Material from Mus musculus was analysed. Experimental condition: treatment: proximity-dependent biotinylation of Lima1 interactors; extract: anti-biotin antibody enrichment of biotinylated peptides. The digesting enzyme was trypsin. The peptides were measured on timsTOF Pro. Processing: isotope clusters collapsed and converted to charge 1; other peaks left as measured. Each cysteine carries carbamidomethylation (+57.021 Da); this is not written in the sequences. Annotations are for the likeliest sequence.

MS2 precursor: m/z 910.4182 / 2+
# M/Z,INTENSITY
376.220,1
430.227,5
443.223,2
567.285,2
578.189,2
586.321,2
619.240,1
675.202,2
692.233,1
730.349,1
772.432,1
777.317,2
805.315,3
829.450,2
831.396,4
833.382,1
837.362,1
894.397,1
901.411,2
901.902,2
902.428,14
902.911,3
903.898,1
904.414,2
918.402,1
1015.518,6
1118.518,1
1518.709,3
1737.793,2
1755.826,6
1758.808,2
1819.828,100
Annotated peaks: 430.227 = y4, 567.285 = y5 +H, 730.349 = y6 +Y, 831.396 = y7 +T, 902.428 = y8 +A, 1015.518 = y9 +L, 1518.709 = y13, 578.189 = b4, 692.233 = b5 +N, 805.315 = b6 +I, 918.402 = b7 +L, 837.362 = b14^2, 675.202 = b5-17, 777.317 = a6, 901.411 = precursor-18^2, 901.902 = precursor-17^2, 1819.828 = precursor
Putative peptide: WDEM(ox)NILATYHPADK - firm, 99%
PTMs: oxidation on M4
Chemical formula: C81H118N20O26S
Calculated monoisotopic mass: 1818.8247 Da
Mass error: -1.6 ppm
Share of listed intensity explained: 84%
Cleavages seen: 10 of 14